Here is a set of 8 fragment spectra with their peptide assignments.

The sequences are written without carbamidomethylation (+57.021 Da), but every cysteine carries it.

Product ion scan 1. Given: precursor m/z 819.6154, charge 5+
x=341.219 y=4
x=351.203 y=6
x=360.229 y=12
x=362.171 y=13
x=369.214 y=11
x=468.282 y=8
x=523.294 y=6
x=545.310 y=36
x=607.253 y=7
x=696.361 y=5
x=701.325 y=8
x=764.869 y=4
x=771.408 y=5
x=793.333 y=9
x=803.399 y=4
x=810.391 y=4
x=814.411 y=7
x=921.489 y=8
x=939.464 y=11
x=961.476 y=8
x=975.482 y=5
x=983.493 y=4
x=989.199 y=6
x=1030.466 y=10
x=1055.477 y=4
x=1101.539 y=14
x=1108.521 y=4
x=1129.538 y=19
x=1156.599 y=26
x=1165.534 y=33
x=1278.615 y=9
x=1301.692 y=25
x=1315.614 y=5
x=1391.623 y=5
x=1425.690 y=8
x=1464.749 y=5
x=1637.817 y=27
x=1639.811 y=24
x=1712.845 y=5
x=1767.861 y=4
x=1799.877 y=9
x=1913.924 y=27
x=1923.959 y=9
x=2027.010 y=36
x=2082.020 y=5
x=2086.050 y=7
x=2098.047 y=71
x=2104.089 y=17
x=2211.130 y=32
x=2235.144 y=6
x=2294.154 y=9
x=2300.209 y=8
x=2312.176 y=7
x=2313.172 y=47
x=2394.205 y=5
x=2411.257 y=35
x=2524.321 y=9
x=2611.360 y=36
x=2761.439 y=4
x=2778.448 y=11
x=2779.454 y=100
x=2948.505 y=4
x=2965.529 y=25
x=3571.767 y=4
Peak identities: 545.310 [y5] | 764.869 [y13++] | 1712.845 [y15 +AL] | 1799.877 [y16 +S] | 1913.924 [y17 +N] | 2027.010 [y18 +L] | 2098.047 [y19 +A] | 2211.130 [y20 +I] | 2312.176 [y21 +T] | 1156.599 [y21++] | 771.408 [y21+++] | 2411.257 [y22 +V] | 2524.321 [y23 +L] | 2611.360 [y24 +S] | 2779.454 [y26 +PA] | 2965.529 [y27 +W] | 3571.767 [y32] | 360.229 [b3 +FIV] | 523.294 [b4 +Y] | 1030.466 [b8] | 1129.538 [b9 +V] | 1315.614 [b10 +W] | 2294.154 [y21-H2O] | 2394.205 [y22-NH3] | 2761.439 [y26-H2O] | 2948.505 [y27-NH3] | 1101.539 [a9] | 351.203 [internal VPGP] | 369.214 [internal PASL] | 468.282 [internal PASLV] | 607.253 [internal PSYCV] | 793.333 [internal PSYCVW]
Best match: FIVYPSYCVWPASLVTIALNSALHHEENHTVPGPFK
Probability correct: 0.90
Also possible: -

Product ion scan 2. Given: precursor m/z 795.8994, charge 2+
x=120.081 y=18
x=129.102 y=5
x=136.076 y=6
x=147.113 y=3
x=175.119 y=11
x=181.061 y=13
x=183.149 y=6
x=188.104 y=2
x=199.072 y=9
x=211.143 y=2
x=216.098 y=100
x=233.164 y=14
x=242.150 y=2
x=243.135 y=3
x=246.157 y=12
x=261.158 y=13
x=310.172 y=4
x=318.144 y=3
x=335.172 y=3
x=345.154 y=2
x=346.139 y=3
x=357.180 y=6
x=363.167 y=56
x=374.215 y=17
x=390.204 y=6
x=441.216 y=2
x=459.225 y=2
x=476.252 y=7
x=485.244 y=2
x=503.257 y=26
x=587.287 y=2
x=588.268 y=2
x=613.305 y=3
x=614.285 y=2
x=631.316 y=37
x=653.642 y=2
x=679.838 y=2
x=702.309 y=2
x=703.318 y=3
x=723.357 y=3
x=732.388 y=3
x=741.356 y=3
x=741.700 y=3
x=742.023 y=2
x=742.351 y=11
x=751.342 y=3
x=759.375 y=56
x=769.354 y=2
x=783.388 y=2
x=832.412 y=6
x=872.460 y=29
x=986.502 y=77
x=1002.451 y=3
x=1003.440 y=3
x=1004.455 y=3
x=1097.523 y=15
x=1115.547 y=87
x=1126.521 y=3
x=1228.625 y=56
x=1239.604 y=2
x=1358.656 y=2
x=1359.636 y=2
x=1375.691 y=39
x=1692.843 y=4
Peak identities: 175.119 [y1 +R] | 246.157 [y2 +A] | 374.215 [y3 +Q] | 503.257 [y4 +E] | 631.316 [y5 +Q] | 759.375 [y6 +Q] | 872.460 [y7 +L] | 986.502 [y8 +N] | 1115.547 [y9 +E] | 1228.625 [y10 +L] | 1375.691 [y11 +F] | 216.098 [b2 +SQ] | 363.167 [b3 +F] | 476.252 [b4 +L] | 485.244 [y4-H2O] | 613.305 [y5-H2O] | 614.285 [y5-NH3] | 742.351 [y6-NH3] | 679.838 [y11-NH3++] | 199.072 [b2-NH3] | 345.154 [b3-H2O] | 346.139 [b3-NH3] | 459.225 [b4-NH3] | 587.287 [b5-H2O] | 588.268 [b5-NH3] | 702.309 [b6-NH3] | 188.104 [a2] | 335.172 [a3] | 233.164 [internal FL-CO] | 242.150 [internal LQ] | 243.135 [internal LE] | 261.158 [internal FL] | 357.180 [internal LEN] | 390.204 [internal FLE] | 120.081 [immonium F]
Best match: SQFLENLQQEQAR
Probability correct: 0.99
Also possible: -

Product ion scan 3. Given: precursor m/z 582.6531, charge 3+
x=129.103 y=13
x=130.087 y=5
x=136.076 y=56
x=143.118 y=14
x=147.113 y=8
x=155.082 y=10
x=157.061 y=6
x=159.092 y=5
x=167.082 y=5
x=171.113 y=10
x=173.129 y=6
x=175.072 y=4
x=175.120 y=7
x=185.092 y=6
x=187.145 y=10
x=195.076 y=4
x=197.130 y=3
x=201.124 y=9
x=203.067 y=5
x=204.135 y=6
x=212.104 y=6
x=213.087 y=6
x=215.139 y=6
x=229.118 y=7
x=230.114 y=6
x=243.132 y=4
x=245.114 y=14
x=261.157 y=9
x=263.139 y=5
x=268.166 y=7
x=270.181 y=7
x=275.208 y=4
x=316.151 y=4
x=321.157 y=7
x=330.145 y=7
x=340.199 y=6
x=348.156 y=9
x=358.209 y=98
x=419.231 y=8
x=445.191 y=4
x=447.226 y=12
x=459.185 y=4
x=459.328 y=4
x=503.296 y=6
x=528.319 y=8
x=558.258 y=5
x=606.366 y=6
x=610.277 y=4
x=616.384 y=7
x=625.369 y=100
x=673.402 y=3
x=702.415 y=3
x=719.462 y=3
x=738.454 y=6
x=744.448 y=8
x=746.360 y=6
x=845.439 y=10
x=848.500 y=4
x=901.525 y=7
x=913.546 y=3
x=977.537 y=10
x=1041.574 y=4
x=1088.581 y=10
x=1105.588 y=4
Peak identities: 147.113 [y1 +K] | 204.135 [y2 +G] | 261.157 [y3 +G] | 358.209 [y4 +P] | 528.319 [y6 +GI] | 625.369 [y7 +P] | 738.454 [y8 +L] | 901.525 [y9 +Y] | 171.113 [b2 +GL] | 270.181 [b3 +V] | 845.439 [b8] | 129.103 [y1-H2O] | 130.087 [y1-NH3] | 340.199 [y4-H2O] | 143.118 [a2] | 155.082 [internal PG] | 167.082 [internal PS-H2O] | 185.092 [internal PS] | 201.124 [internal VE-CO] | 212.104 [internal PGG] | 229.118 [internal VE] | 263.139 [internal YV] | 268.166 [internal LPG] | 330.145 [internal PSY-H2O] | 348.156 [internal PSY] | 447.226 [internal PSYV] | 136.076 [immonium Y]
Best match: GLVEPSYVYLPGIPGGK
Probability correct: 0.99
Also possible: -

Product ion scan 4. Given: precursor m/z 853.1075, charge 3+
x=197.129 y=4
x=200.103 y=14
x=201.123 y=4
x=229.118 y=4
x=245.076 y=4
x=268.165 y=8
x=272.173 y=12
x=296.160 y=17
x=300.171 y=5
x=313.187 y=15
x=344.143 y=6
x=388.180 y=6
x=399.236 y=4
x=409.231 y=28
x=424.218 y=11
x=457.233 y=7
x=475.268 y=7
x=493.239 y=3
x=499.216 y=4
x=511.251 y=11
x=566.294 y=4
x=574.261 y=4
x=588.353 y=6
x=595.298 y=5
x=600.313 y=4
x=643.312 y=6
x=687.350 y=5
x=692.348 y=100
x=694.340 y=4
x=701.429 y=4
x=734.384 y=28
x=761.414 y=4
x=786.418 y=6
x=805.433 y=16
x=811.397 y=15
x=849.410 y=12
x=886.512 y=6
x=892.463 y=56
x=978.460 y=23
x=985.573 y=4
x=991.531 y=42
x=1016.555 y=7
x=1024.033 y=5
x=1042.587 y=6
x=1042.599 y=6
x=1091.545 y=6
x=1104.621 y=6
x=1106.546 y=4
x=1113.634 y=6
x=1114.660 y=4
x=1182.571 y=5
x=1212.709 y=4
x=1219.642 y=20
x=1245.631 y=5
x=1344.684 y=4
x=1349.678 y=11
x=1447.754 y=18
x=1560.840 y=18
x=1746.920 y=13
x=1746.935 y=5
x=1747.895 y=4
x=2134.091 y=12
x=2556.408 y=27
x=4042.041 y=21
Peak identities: 272.173 [y2 +PR] | 409.231 [y3 +H] | 595.298 [y5 +AD] | 692.348 [y6 +P] | 805.433 [y7 +L] | 892.463 [y8 +S] | 991.531 [y9 +V] | 1104.621 [y10 +I] | 1219.642 [y11 +D] | 1447.754 [y13 +VE] | 1560.840 [y14 +L] | 1746.920 [y15 +W] | 1024.033 [y18++ +SNV] | 2134.091 [y19 +S] | 296.160 [b3 +(-17.03)-QLA] | 424.218 [b4 +Q] | 511.251 [b5 +S] | 811.397 [b8 +SNV] | 493.239 [b5-H2O] | 197.129 [a2] | 268.165 [a3] | 200.103 [internal AQ] | 201.123 [internal SL] | 229.118 [internal VE] | 245.076 [internal ED] | 300.171 [internal WL] | 313.187 [internal LAQ] | 344.143 [internal VED] | 388.180 [internal SSNV] | 399.236 [internal VWL] | 457.233 [internal LVED]
Best match: (-17.03)-QLAQSSNVWLVEDIVSLPADHPR
Probability correct: 0.99
Also possible: -

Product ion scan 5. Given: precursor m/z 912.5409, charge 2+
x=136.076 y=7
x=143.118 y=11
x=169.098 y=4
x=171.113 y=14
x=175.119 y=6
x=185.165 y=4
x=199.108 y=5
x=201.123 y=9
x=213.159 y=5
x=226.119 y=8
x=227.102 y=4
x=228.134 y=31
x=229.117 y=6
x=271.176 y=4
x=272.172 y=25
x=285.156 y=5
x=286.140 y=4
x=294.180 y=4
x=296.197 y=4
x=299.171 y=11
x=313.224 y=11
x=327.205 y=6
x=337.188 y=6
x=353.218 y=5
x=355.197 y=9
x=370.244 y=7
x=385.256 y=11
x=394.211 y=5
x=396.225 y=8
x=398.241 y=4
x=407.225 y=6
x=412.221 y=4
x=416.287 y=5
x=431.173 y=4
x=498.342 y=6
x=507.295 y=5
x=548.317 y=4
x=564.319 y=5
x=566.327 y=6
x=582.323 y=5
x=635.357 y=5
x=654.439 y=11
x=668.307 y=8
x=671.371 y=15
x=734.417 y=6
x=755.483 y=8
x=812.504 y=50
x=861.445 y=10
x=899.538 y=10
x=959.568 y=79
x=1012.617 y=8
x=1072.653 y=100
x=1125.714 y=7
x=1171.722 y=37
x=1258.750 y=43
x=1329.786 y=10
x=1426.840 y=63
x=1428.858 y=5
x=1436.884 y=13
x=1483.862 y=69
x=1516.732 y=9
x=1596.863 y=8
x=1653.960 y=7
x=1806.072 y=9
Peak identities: 175.119 [y1 +R] | 272.172 [y2 +P] | 385.256 [y3 +L] | 498.342 [y4 +L] | 755.483 [y7 +TGV] | 812.504 [y8 +G] | 959.568 [y9 +F] | 1072.653 [y10 +I] | 1171.722 [y11 +V] | 1258.750 [y12 +S] | 1329.786 [y13 +A] | 1426.840 [y14 +P] | 1483.862 [y15 +G] | 1653.960 [y17 +GL] | 171.113 [b2 +AV] | 228.134 [b3 +G] | 398.241 [b5 +LG] | 566.327 [b7 +PA] | 548.317 [b7-H2O] | 635.357 [b8-H2O] | 734.417 [b9-H2O] | 143.118 [a2] | 370.244 [a5] | 169.098 [internal PA] | 185.165 [internal VI-CO] | 213.159 [internal VI] | 226.119 [internal GPA] | 327.205 [internal VGLG] | 355.197 [internal PASV]
Best match: AVGLGPASVIFGTGVLLPR
Probability correct: 0.99
Also possible: -

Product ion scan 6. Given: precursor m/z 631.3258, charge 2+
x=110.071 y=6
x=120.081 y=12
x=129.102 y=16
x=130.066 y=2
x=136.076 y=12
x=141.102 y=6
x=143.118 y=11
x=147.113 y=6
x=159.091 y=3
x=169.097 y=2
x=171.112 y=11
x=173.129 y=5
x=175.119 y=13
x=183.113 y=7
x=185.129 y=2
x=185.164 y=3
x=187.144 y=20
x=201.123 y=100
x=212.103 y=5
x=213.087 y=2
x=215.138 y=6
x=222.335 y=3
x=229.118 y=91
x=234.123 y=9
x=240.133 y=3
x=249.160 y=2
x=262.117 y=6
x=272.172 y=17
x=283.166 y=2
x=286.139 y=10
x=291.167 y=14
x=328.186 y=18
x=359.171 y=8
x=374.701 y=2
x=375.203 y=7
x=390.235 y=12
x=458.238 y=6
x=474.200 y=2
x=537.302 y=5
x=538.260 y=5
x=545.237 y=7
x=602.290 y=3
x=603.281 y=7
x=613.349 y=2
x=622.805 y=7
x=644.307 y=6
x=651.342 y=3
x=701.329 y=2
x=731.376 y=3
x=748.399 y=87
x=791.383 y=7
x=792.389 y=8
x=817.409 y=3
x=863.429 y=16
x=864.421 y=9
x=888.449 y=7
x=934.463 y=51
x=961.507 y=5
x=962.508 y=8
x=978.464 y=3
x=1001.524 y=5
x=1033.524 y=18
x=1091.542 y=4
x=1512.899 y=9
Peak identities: 147.113 [y1 +K] | 291.167 [y3 +GS] | 390.235 [y4 +V] | 537.302 [y5 +F] | 651.342 [y6 +N] | 748.399 [y7 +P] | 374.701 [y7++] | 863.429 [y8 +D] | 934.463 [y9 +A] | 1033.524 [y10 +V] | 229.118 [b2 +DL] | 328.186 [b3 +V] | 129.102 [y1-H2O] | 731.376 [y7-NH3] | 201.123 [a2] | 622.805 [p-NH3++] | 143.118 [internal VA-CO] | 171.112 [internal VA] | 212.103 [internal PN] | 213.087 [internal DP] | 234.123 [internal NF-CO] | 262.117 [internal NF] | 286.139 [internal VAD] | 359.171 [internal PNF] | 458.238 [internal PNFV] | 474.200 [internal DPNF] | 602.290 [internal PNFVGS] | 120.081 [immonium F]
Best match: DLVADPNFVGSK
Probability correct: 0.99
Also possible: -

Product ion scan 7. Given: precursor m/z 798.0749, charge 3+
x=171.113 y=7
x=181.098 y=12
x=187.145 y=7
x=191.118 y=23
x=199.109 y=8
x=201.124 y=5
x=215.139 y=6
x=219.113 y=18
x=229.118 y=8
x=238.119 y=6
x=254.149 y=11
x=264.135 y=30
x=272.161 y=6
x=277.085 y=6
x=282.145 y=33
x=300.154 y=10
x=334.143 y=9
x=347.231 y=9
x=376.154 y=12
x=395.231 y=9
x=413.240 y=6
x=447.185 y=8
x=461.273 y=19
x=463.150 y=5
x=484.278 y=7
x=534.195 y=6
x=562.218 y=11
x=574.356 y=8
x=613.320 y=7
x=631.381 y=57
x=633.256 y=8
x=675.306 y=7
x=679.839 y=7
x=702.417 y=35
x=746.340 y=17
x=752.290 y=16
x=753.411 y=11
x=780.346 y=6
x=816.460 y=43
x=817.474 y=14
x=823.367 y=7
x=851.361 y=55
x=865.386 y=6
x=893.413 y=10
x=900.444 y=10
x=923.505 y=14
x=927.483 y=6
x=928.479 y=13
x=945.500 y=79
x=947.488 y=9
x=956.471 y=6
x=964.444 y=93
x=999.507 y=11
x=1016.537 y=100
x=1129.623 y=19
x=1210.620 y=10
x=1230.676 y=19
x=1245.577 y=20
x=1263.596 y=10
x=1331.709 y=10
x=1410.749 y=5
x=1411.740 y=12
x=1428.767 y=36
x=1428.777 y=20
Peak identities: 347.231 [y3 +SIK] | 461.273 [y4 +N] | 574.356 [y5 +L] | 631.381 [y6 +G] | 702.417 [y7 +A] | 816.460 [y8 +N] | 945.500 [y9 +E] | 1016.537 [y10 +A] | 1129.623 [y11 +L] | 1230.676 [y12 +T] | 1331.709 [y13 +T] | 1428.767 [y14 +P] | 219.113 [b2 +AF] | 752.290 [b7] | 851.361 [b8 +V] | 964.444 [b9 +I] | 1263.596 [b12 +PTT] | 927.483 [y9-H2O] | 928.479 [y9-NH3] | 999.507 [y10-NH3] | 1410.749 [y14-H2O] | 1411.740 [y14-NH3] | 900.444 [b9-CH4SO] | 1245.577 [b12-H2O] | 191.118 [a2] | 823.367 [a8] | 171.113 [internal GL] | 181.098 [internal PT-H2O] | 187.145 [internal TL-CO] | 199.109 [internal PT] | 201.124 [internal SI] | 215.139 [internal TL] | 229.118 [internal EV] | 277.085 [internal M(+15.99)E] | 282.145 [internal PTT-H2O] | 300.154 [internal PTT] | 376.154 [internal M(+15.99)EV] | 413.240 [internal IPTT] | 463.150 [internal DAM(+15.99)E] | 484.278 [internal PTTLA] | 613.320 [internal PTTLAE]
Best match: AFADAM(+15.99)EVIPTTLAENAGLNSIK
Probability correct: 0.99
Also possible: -

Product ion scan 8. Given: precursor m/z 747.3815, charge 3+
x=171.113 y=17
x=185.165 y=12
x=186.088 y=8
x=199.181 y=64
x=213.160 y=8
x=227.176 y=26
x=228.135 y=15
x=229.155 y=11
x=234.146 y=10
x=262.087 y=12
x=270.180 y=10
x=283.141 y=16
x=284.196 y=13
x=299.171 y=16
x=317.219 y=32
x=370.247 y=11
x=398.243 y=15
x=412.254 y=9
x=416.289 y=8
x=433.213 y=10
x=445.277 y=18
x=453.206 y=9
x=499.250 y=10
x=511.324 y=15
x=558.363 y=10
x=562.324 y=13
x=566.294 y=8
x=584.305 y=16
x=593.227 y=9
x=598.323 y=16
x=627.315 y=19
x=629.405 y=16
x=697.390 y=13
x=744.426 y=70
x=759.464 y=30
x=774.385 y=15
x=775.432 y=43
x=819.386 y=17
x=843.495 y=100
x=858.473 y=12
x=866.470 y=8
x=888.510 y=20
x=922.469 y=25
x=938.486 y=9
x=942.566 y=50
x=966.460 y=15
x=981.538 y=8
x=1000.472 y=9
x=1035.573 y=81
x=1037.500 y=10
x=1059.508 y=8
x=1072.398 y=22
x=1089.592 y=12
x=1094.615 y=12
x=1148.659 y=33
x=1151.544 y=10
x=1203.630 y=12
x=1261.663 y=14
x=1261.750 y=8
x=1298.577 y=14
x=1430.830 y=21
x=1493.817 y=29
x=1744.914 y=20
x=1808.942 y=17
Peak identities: 317.219 [y3 +AVK] | 445.277 [y4 +Q] | 558.363 [y5 +I] | 629.405 [y6 +A] | 744.426 [y7 +D] | 843.495 [y8 +V] | 942.566 [y9 +V] | 1089.592 [y10 +M(+15.99)] | 1203.630 [y11 +N] | 227.176 [b2 +II] | 284.196 [b3 +G] | 819.386 [b8] | 966.460 [b9 +F] | 1037.500 [b10 +A] | 1151.544 [b11 +N] | 1298.577 [b12 +M(+15.99)] | 229.155 [y2-NH3] | 199.181 [a2] | 171.113 [internal IG] | 186.088 [internal AN] | 262.087 [internal NM(+15.99)] | 299.171 [internal QAV] | 412.254 [internal IQAV]
Best match: IIGADSDFFANM(+15.99)VVDAIQAVK
Probability correct: 0.99
Also possible: -

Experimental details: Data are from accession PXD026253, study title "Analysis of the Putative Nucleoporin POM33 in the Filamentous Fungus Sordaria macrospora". Organism: Sordaria macrospora. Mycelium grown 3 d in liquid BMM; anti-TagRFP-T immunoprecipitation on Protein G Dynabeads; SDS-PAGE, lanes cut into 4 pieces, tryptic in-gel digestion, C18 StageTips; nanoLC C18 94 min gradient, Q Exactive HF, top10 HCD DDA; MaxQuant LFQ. The protein sample was treated with trypsin for digestion. Spectra were acquired on Q Exactive HF. The software merged each recognised isotope cluster into one peak at charge 1.